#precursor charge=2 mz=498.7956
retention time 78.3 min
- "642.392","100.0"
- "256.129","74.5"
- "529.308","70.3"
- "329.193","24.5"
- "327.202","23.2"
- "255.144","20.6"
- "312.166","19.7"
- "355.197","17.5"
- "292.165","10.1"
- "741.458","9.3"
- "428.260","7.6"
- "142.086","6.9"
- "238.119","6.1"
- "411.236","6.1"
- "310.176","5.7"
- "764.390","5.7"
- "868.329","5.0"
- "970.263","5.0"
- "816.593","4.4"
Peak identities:
  329.193 y3 +GPR
  428.260 y4 +V
  529.308 y5 +T
  642.392 y6 +I
  741.458 y7 +V
  142.086 b1 +[Formyl]-L
  256.129 b2 +N
  355.197 b3 +V
  255.144 y2-NH3
  312.166 y3-NH3
  411.236 y4-NH3
  238.119 b2-H2O
  327.202 a3
ID: [Formyl]-LNVITVGPR
P(correct): 90%
Chemical formula: C44H77N13O13
Calculated monoisotopic mass: 995.5764 Da
Share of listed intensity explained: 91%
Bonds covered: 6 of 8
Organism: Homo sapiens
Observed mass: 995.577 Da
Stretches of unproven order: G7-R9

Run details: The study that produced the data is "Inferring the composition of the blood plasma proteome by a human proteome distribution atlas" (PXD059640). Organism: Homo sapiens. Proteins were proteolysed with trypsin. Fragmentation: HCD; instrument: Q Exactive.